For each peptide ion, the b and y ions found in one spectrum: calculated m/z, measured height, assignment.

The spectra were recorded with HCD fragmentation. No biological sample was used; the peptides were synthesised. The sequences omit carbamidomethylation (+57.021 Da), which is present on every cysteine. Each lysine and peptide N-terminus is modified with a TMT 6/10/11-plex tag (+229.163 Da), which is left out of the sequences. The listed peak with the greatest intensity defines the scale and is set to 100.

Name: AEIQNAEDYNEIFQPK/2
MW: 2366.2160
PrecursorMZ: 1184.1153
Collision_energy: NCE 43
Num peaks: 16
301.207 30 b1
376.276 27 y1
430.250 100 b2
473.328 93 y2
543.334 36 b3
601.387 4 y3
671.393 36 b4
748.456 6 y4
785.435 26 b5
856.473 11 b6
985.515 10 b7
1100.542 25 b8
1263.605 3 b9
1377.648 5 b10
1506.691 4 b11
1619.775 2 b12

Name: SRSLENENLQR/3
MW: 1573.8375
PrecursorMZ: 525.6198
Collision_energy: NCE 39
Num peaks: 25
175.119 100 y1
237.155 25 b2^2
280.671 13 b3^2
303.178 17 y2
317.202 4 b1
337.213 6 b4^2
401.735 31 b5^2
416.262 18 y3
458.756 21 b6^2
523.277 53 b7^2
530.305 36 y4
560.335 1 b3
580.299 93 b8^2
629.829 1 y10^2
636.841 22 b9^2
659.347 15 y5
700.870 17 b10^2
773.390 22 y6
802.462 2 b5
902.433 7 y7
916.505 1 b6
1015.517 3 y8
1045.548 1 b7
1102.549 3 y9
1159.590 4 b8

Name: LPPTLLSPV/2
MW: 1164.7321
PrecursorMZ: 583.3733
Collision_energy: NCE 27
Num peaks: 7
215.139 100 y2
302.171 21 y3
343.254 4 b1
638.407 6 b4
751.492 23 b5
864.576 20 b6
951.608 68 b7